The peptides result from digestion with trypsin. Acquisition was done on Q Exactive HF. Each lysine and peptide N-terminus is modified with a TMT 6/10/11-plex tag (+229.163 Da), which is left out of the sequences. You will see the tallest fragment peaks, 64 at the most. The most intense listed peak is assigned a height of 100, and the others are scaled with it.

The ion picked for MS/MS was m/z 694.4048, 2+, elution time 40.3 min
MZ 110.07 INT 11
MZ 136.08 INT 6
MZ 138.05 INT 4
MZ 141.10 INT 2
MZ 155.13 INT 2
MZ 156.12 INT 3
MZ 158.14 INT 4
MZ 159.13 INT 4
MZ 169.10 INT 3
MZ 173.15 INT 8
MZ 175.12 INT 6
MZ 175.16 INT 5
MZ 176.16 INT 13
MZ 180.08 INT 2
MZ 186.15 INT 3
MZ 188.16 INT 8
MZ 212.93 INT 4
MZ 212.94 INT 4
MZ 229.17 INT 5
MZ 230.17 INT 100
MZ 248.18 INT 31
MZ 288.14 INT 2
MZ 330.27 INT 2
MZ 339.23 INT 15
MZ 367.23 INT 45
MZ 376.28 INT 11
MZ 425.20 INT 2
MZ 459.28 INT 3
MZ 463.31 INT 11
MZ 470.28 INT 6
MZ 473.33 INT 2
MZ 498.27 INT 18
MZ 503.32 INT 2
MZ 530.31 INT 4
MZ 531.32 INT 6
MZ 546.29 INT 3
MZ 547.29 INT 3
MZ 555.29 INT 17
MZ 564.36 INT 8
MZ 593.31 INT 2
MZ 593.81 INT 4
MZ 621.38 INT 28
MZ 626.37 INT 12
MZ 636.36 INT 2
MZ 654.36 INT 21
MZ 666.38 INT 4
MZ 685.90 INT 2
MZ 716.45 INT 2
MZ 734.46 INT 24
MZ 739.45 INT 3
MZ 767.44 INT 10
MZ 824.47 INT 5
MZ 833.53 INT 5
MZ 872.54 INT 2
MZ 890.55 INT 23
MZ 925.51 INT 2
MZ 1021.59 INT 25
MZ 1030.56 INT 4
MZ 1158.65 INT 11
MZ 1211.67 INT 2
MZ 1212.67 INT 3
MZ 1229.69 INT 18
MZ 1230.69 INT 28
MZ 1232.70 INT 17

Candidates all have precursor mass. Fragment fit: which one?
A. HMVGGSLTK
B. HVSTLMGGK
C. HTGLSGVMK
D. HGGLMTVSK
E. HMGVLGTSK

E: HMGVLGTSK. Matching b and y ions: 8 for A, 7 for B, 3 for C, 5 for D and 15 for E.

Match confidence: 99%
Annotation:
110.07 H immonium
230.17 cleaved tag
288.14 int(MGV)
339.23 a1+
367.23 b1+
376.28 y1+
463.31 y2+
470.28 a2+
498.27 b2+
555.29 b3+
564.36 y3+
621.38 y4+
626.37 a4+
654.36 b4+
685.90 precursor-NH3++
716.45 y5-H2O+
734.46 y5+
739.45 a5+
767.44 b5+
824.47 b6+
833.53 y6+
872.54 y7-H2O+
890.55 y7+
925.51 b7+
1021.59 y8+